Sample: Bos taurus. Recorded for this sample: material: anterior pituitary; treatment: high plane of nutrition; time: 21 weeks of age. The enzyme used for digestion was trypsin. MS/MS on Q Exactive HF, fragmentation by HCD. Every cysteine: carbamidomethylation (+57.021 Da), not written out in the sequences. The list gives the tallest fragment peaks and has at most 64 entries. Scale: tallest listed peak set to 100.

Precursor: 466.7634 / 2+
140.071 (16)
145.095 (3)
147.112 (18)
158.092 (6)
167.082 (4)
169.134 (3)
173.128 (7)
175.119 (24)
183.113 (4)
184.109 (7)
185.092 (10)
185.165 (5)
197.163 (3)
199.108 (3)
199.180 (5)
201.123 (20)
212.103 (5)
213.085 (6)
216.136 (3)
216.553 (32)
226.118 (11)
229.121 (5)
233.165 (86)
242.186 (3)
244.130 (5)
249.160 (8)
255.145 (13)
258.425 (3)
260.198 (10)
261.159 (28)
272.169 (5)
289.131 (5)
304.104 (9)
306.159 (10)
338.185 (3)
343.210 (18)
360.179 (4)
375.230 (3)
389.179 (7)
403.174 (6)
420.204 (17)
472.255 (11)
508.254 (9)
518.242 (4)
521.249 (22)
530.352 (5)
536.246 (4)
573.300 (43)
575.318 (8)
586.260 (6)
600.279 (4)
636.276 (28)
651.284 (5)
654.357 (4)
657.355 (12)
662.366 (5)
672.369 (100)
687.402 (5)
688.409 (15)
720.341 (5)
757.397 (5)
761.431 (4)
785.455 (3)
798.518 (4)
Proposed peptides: {"FIVTEAPR": "99%"}
Formula: C43H69N11O12
Calculated mass: 931.5127 Da
Intensity explained: 49%
Bonds covered: 7 of 7
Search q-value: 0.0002
From protein: FRAS1-related extracellular matrix protein 2 (FREM2, F1MFH3)
Precursor neutral mass: 931.512 Da
Order not fixed by the main ion series: none
Fragment assignments:
- y6, 672.369
- a2, 233.165
- y5, 573.300
- b2, 261.159
- y1, 175.119
- internal VT, 201.123
- y3, 343.210
- y2-NH3, 255.145
- y4, 472.255
- internal VT-CO, 173.128
- y1-NH3, 158.092
- y2, 272.169
- y6-H2O, 654.357
- internal VT-H2O, 183.113
- y7, 785.455